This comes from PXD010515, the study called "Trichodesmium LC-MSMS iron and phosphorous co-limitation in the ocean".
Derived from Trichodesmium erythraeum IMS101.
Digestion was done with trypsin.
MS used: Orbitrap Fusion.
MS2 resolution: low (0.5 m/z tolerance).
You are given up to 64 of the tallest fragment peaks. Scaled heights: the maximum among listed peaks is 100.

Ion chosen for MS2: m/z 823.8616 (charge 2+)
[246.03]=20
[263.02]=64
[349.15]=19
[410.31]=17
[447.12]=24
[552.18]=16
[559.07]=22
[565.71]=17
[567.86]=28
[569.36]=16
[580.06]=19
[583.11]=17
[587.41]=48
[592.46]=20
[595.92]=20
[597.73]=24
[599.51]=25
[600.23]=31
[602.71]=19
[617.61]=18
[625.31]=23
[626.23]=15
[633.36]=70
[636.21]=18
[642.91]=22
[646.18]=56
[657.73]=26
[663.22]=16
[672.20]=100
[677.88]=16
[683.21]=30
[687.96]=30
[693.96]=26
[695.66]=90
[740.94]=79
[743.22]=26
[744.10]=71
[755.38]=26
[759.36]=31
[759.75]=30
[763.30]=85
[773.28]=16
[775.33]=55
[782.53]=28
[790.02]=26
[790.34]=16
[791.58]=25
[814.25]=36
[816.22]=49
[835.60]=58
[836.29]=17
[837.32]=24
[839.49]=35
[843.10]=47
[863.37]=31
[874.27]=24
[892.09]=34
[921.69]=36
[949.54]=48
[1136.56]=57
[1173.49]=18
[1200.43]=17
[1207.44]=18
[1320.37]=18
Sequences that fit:
* DM[+15.9949]IAGQQM[+15.9949]DLYSSR	0.90
Modifications: oxidation on M2 and oxidation on M8
Chemical formula: C66H107N19O26S2
Explained intensity: 9%
Cleavages seen: 5 of 13
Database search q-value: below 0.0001
Measured neutral mass: 1645.709 Da
Assignments:
b(2)	263.02
b(7)-17	743.22
b(4)	447.12
y(5)	625.31
y(3)	349.15
y(11)^2	636.21
y(10)	1200.43